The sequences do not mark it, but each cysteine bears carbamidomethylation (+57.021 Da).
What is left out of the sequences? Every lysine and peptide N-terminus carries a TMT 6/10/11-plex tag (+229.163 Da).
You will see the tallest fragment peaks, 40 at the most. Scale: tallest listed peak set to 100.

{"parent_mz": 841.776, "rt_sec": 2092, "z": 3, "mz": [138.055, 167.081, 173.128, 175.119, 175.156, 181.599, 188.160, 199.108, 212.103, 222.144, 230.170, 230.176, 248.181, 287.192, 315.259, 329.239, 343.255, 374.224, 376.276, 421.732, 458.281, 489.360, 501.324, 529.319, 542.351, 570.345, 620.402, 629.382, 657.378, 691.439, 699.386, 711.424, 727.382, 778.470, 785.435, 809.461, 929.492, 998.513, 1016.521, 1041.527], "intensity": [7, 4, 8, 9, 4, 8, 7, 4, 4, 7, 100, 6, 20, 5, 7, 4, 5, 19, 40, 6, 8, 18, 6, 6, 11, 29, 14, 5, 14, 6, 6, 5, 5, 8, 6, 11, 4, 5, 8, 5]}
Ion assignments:
* 376.276 = y1+ +K
* 489.360 = y2+ +L
* 620.402 = y3+ +M
* 691.439 = y4+ +A
* 778.470 = y5+ +S
* 287.192 = b1+ +G
* 374.224 = b2+ +S
* 570.345 = b4+ +PV
* 657.378 = b5+ +S
* 785.435 = b6+ +Q
* 929.492 = b8+ +GS
* 1016.521 = b9+ +S
* 998.513 = b9-H2O+
* 542.351 = a4+
* 629.382 = a5+
* 230.170 = tag ion
ID: GSPVSQGSSVSLNSNDSAMLK (0.99)
Modified residues: only the fixed ones
Elemental formula: C99[13C]8H181N27[15N]2O38S
Explained intensity: 64%
Precursor neutral mass: 2522.306 Da

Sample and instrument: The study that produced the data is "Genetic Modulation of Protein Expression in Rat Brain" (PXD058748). The sample was prepared from Rattus norvegicus. The sample: material: whole brain. The enzyme used for digestion was trypsin. Run on Orbitrap Fusion, fragmented with HCD.